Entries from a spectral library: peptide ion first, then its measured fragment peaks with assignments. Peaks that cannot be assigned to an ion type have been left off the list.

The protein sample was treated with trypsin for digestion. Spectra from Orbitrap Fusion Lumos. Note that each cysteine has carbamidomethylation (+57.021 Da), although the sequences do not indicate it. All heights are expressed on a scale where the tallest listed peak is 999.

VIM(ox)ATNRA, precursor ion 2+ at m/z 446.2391
185.16	428	a2
213.16	134	b2
257.64	16	y5-18^2
360.20	19	b3
396.71	31	y7^2
431.24	119	b4
443.24	31	y4-18
514.27	47	b5-18
515.26	38	y5-17
532.28	571	b5
615.32	999	y6-64
661.31	158	y6-18
662.30	38	y6-17
679.32	656	y6
728.40	426	y7-64
774.39	75	y7-18
792.40	144	y7
Match probability: 99%